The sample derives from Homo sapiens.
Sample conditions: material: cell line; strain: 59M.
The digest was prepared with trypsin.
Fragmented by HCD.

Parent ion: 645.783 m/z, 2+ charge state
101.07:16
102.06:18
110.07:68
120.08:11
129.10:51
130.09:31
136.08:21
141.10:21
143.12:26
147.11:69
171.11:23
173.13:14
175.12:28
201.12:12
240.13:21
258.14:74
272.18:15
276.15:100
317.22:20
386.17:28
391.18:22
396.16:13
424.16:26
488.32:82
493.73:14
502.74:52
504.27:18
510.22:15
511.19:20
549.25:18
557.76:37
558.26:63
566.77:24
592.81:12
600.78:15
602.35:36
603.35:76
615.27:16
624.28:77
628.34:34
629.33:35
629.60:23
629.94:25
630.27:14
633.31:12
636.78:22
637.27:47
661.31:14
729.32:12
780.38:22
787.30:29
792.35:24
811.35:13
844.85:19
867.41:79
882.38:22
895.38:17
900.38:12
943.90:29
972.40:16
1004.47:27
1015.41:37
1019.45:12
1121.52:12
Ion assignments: 101.07 (imm(Q)) | 102.06 (imm(E)) | 110.07 (imm(H)) | 120.08 (imm(F)) | 129.10 (y1-H2O) | 130.09 (y1-NH3) | 147.11 (y1) | 258.14 (y2-H2O) | 276.15 (y2) | 391.18 (y3) | 396.16 (a3) | 424.16 (b3) | 493.73 (y8-H2O++) | 502.74 (y8++) | 504.27 (y4) | 511.19 (b4) | 557.76 (y9-H2O++) | 558.26 (y9-NH3++) | 566.77 (y9++) | 633.31 (y5) | 636.78 (precursor-H2O++) | 637.27 (precursor-NH3++) | 780.38 (y6) | 787.30 (b6) | 867.41 (y7) | 900.38 (b7) | 1004.47 (y8) | 1015.41 (b8)
Call: [+43.0058]-DQHSFELDEK (99%)
Mods: carbamylation on the N-terminus
Calculated monoisotopic mass: 1289.5524 Da
Backbone bonds with an ion: 9 of 9
From protein: Atlastin-3 (ATL3, Q6DD88)
Organism: Homo sapiens